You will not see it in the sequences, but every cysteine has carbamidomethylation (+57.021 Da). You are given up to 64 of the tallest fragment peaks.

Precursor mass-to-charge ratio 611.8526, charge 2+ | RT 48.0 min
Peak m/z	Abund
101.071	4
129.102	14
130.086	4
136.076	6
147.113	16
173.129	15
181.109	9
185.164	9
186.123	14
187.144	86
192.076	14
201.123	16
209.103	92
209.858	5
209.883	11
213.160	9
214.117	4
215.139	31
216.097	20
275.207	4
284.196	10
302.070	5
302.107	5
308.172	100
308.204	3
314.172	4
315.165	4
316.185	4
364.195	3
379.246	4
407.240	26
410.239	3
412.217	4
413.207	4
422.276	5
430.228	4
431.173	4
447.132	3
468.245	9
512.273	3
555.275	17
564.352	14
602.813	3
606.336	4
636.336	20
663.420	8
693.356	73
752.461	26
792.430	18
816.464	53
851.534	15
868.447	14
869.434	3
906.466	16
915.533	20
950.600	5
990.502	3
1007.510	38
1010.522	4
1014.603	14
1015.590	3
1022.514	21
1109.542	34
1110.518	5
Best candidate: AHVVPIAQM[Oxidation]IK (0.98)
Molecular formula: C55H95N15O14S
Precursor mass error: +0.2 ppm
Explained intensity: 34%
From protein: PTS system mannose-specific EIIAB component (BSQ49_11165, A0A3Q8CAH5)
Neutral mass: 1221.691 Da
Residues whose order the peaks leave open: A1-H2, P5-I10
Matched peaks: 101.07 = imm(Q), 129.10 = y1-18, 130.09 = y1-17, 147.11 = y1, 181.11 = a2, 209.10 = b2, 308.17 = b3, 379.25 = a4, 407.24 = b4, 410.24 = internal PIAQ, 752.46 = y7-64, 851.53 = y8-64, 915.53 = y8, 950.60 = y9-64, 1014.60 = y9
Apparently also in the isolation window: ISDDEVAAFKK (2+), giving 201.12 = b2, 275.21 = y2, 422.28 = y3, 564.35 = y5, 663.42 = y6, 1022.51 = y9, 1109.54 = y10

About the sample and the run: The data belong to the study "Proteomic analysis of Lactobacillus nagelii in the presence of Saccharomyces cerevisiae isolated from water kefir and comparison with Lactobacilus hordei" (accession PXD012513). Digested with trypsin. Acquisition: HCD on Q Exactive HF.